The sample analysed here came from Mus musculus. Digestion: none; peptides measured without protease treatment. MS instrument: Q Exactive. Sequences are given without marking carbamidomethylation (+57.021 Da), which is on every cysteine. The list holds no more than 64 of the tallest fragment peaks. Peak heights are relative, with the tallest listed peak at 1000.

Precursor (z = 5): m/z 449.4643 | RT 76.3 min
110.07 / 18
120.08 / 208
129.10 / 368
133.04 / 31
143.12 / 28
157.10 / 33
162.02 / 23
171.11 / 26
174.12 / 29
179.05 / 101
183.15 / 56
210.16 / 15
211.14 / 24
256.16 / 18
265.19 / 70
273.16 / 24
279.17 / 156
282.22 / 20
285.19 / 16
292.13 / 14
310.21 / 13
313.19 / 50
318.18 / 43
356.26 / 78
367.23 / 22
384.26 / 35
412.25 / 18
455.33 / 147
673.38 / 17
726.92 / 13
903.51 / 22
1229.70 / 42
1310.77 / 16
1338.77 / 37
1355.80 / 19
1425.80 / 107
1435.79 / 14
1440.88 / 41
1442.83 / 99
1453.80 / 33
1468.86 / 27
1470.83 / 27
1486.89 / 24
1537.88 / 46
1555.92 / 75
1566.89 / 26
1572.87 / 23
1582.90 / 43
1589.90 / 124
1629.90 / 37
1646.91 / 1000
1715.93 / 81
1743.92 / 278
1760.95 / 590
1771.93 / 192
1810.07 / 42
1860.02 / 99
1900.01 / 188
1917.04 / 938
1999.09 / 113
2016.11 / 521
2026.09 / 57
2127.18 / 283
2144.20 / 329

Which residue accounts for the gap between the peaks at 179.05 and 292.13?
They sit 113.08 apart, and that matches leucine or isoleucine (L/I) (residue mass 113.08).

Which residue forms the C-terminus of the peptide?
Residue: cysteine (C).

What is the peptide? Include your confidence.
1. VKVGVNGFGRIGRLVTRAAIC, 0.99

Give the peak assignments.
1646.91: y(15)
1917.04: y(18)
1760.95: y(16)
2016.11: y(19)
129.10: int. VG-CO
2144.20: y(20)
2127.18: y(20)-NH3
1743.92: y(16)-NH3
120.08: Imm-F
1900.01: y(18)-NH3
1589.90: y(14)
1999.09: y(19)-NH3
1425.80: y(13)-NH3
179.05: y(1)
1442.83: y(13)
1860.02: y(17)
356.26: a(4)
1810.07: b(17)
1229.70: y(11)
1629.90: y(15)-NH3
384.26: b(4)
157.10: int. VG
133.04: Imm-C(cam)
143.12: int. IG-CO
171.11: int. IG
211.14: b(2)-NH3
1572.87: y(14)-NH3
367.23: b(4)-NH3
903.51: y(8)
256.16: int. VGV
285.19: int. KVG
210.16: b(2)-H2O
292.13: y(2)
310.21: b(3)-NH3

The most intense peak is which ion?
The ion y(15) accounts for m/z 1646.91: the last 15 residues (GFGRIGRLVTRAAIC), charge 1+.

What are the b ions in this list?
b4 and b17.